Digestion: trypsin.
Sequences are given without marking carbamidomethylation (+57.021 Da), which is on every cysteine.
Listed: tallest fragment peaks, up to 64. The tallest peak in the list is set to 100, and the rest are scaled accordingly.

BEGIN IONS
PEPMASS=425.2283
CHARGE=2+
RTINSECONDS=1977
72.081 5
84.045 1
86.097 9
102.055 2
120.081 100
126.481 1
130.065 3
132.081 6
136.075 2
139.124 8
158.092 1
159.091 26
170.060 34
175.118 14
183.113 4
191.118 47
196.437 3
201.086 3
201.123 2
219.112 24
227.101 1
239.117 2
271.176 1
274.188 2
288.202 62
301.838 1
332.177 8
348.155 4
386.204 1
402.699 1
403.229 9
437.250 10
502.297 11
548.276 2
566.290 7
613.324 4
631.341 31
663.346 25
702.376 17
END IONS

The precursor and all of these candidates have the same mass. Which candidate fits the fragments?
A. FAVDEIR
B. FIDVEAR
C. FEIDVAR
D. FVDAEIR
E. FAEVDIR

The answer is FAEVDIR, option E. Matches (b and y ions) = 5 for A, 2 for B, 2 for C, 3 for D and 8 for E.

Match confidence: 0.99
Peak labels: imm(V) = 72.081, imm(E-18) = 84.045, imm(L/I) = 86.097, imm(E) = 102.055, imm(F) = 120.081, y1-17 = 158.092, y1 = 175.118, a2 = 191.118, int(AE) = 201.086, b2 = 219.112, y2-17 = 271.176, y2 = 288.202, b3 = 348.155, y3-17 = 386.204, y3 = 403.229, y4 = 502.297, y5-18 = 613.324, y5 = 631.341, y6 = 702.376